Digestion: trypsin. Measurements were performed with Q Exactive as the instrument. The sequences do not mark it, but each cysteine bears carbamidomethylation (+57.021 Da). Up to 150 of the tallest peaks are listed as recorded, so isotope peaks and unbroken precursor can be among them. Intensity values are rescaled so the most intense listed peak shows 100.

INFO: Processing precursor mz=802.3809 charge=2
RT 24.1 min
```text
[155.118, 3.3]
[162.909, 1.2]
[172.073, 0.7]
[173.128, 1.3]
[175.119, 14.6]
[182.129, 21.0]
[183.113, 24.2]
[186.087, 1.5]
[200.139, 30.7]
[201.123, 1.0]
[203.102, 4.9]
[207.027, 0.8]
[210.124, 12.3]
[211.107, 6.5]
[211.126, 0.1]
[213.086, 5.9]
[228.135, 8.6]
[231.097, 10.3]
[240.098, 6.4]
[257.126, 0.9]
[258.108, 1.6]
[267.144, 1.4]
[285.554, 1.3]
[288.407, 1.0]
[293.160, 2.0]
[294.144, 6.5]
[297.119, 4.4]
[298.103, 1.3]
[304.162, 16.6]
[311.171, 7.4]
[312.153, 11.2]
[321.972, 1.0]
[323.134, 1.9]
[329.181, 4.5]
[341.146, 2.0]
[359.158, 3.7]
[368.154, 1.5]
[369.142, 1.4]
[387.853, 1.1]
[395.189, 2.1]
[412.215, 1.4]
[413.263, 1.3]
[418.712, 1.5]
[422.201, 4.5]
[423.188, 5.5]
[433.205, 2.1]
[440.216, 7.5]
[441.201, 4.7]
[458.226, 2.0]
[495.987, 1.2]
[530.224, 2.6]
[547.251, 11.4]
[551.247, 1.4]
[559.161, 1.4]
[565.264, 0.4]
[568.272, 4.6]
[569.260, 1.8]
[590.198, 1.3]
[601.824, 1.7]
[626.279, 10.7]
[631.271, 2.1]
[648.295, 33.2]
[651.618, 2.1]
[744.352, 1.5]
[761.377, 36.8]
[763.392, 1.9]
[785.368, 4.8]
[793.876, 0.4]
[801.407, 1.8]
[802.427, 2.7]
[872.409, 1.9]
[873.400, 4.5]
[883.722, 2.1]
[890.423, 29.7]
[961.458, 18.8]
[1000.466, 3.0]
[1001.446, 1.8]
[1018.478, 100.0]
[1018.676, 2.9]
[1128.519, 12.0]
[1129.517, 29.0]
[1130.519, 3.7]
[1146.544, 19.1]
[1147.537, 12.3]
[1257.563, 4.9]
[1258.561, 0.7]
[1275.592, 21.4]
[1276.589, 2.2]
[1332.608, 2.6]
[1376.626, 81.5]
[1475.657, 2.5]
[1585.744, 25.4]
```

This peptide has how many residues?
Its length is 14 residues.

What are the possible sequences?
QVTEQGAELTNEER [0.99]

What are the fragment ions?
internal-VT-CO (173.128), y1 (175.119), internal-VT-H2O (183.113), internal-QG (186.087), a2 (200.139), internal-VT (201.123), internal-TE-CO (203.102), b2-H2O (210.124), b2-NH3 (211.107), b2-H2O iso1 (211.126), internal-TE-H2O (213.086), b2 (228.135), internal-TE (231.097), internal-EQ-H2O (240.098), internal-QGA (257.126), internal-EQ (258.108), y2 (304.162), b3-H2O (311.171), b3-NH3 (312.153), b3 (329.181), internal-TEQ-H2O (341.146), internal-TEQ (359.158), y3 (433.205), b4-H2O (440.216), b4-NH3 (441.201), b4 (458.226), y4-NH3 (530.224), y4 (547.251), y10-NH3^2 (565.264), b5-H2O (568.272), b5-NH3 (569.260), b6-NH3 (626.279), y5-NH3 (631.271), y5 (648.295), y6-NH3 (744.352), y6 (761.377), p-NH3^2 (793.876), y7-H2O (872.409), y7-NH3 (873.400), y7 (890.423), y8 (961.458), y9-H2O (1000.466), y9-NH3 (1001.446), y9 (1018.478), y10-H2O (1128.519), y10-NH3 (1129.517), y10-NH3 iso1 (1130.519), y10 (1146.544), y11-H2O (1257.563), y11-H2O iso1 (1258.561), y11 (1275.592), y11 iso1 (1276.589), y12 (1376.626)

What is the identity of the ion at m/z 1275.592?
The m/z 1275.592 peak is y11, meaning the last 11 residues (EQGAELTNEER), charge 1+.

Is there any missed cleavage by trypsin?
The peptide contains none.

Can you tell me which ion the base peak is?
The peak at m/z 1018.478 belongs to y9, i.e. the last 9 residues (GAELTNEER), charge 1+.